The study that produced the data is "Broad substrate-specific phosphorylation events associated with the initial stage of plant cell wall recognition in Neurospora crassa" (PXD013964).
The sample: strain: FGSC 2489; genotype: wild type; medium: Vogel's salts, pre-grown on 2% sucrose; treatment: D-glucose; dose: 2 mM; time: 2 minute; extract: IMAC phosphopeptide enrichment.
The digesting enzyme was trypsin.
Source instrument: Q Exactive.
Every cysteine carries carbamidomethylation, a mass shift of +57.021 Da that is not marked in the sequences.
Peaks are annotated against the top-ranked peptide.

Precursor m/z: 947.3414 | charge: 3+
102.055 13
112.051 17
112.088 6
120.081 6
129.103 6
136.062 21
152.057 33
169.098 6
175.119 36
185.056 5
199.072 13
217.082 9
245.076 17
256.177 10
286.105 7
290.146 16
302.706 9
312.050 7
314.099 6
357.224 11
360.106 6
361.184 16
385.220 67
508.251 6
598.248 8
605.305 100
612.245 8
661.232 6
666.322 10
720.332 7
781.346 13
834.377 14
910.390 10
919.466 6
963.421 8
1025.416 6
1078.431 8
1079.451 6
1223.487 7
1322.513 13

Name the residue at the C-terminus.
Arginine, R.

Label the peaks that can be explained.
175.119 [y1], 290.146 [y2], 361.184 [y3], 508.251 [y4], 605.305 [y5], 720.332 [y6], 834.377 [y7], 963.421 [y8], 1322.513 [y11], 256.177 [b2], 385.220 [b3], 120.081 [b2-NH3^2], 666.322 [b6-H3PO4], 781.346 [b7-H3PO4], 910.390 [b8-H3PO4], 1025.416 [b9-H3PO4], 661.232 [b11-H3PO4^2], 357.224 [a3], 217.082 [internal DE-CO], 245.076 [internal DE], 360.106 [internal DDE], 102.055 [Imm-E], 112.088 [Imm-R-NH3]

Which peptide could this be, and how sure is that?
- RVEPS[Phospho]DDEDS[Phospho]EVDEDENDPFADR | 0.99

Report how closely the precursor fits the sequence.
Against the calculated m/z of 947.3412, the error is +0.2 ppm.

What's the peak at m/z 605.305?
The ion y5 gives the peak at m/z 605.305; it corresponds to the last 5 residues (PFADR), charge 1+.